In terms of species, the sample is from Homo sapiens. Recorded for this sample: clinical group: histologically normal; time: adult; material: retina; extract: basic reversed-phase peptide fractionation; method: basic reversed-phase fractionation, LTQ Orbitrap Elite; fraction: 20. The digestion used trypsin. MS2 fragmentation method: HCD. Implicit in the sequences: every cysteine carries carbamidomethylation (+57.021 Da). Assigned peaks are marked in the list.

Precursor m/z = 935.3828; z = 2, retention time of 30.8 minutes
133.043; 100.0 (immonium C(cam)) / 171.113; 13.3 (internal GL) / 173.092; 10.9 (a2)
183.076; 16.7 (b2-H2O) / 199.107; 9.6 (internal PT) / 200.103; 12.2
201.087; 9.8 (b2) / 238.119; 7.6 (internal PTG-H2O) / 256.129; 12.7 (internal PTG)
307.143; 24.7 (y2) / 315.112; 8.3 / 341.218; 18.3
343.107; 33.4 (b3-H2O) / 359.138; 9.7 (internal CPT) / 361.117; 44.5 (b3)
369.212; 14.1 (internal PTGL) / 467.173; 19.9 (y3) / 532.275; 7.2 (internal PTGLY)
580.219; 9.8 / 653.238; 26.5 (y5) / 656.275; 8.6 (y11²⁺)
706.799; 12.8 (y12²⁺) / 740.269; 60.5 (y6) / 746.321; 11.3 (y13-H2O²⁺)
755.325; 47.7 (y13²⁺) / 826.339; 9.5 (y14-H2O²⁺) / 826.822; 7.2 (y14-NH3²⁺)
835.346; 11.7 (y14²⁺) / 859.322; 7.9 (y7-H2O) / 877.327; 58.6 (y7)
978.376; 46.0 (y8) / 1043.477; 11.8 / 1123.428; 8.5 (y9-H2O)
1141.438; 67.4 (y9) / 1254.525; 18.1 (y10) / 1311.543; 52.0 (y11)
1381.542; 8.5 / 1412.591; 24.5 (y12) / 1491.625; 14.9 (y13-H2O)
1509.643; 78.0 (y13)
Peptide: EACPTGLYTHSGECCK [confident, 99%]
Modified residues: only the fixed ones; Elemental formula: C75H116N22O28S3; Theoretical neutral mass: 1868.7492 Da; Precursor mass error: +1.0 ppm; Share of listed intensity explained: 93%; Backbone bonds with an ion: 12 of 15; From protein: Tumor necrosis factor receptor superfamily member 16 (NGFR, P08138); Residues: 30-45